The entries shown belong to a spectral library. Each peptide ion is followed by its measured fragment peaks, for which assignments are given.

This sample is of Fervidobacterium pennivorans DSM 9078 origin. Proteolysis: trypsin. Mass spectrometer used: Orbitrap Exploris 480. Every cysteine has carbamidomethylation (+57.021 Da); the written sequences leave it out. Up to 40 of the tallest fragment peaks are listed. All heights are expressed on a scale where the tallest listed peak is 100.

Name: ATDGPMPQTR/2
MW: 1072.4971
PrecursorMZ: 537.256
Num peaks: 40
127.086 13
129.102 19
130.086 3
136.075 3
145.097 33 a2
147.112 4
153.102 3
155.081 27 b2-H2O
173.092 22 b2
175.119 9 y1
199.071 3 int TD-H2O
201.105 9 int PM-CO
217.082 4 int TD
226.118 5 int PQ
226.556 9
229.100 5 int PM
234.123 4
251.143 5
252.099 5
258.073 4
270.109 20 b3-H2O
274.104 5 int TDG
275.207 5
276.168 5 y2
292.129 3
307.142 3
325.150 5
345.139 4 b4
365.189 11 y6(2+)
383.153 3
393.699 4 y7(2+)
404.224 3 y3
484.253 8 y4-NH3
501.278 100 y4
632.318 16 y5
729.371 49 y6
769.376 3
786.392 68 y7
883.404 7 y8-H2O
901.419 48 y8
Confidence: 0.99